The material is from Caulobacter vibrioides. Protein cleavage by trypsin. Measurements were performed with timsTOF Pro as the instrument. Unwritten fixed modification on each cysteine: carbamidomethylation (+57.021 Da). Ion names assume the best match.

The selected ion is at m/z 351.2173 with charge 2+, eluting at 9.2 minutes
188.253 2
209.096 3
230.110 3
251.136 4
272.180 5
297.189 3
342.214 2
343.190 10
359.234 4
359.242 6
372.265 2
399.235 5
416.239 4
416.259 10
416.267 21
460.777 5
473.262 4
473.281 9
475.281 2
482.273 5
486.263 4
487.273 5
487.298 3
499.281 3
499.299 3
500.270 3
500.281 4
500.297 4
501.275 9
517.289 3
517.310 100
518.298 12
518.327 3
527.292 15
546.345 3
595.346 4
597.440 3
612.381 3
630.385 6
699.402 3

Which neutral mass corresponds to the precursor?
700.420 Da, found by subtracting 1.00728 from the m/z and multiplying the difference by 2.

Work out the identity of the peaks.
359.242 (y3+) | 416.259 (y4+) | 517.310 (y5+) | 630.385 (y6+) | 399.235 (y4-NH3+) | 499.299 (y5-H2O+) | 500.281 (y5-NH3+) | 612.381 (y6-H2O+) | 342.214 (prec-H2O++)

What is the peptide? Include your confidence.
  AITGAIR | 0.99

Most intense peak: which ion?
m/z 517.310 is assigned as y5+, that is, the last 5 residues (TGAIR), charge 1+.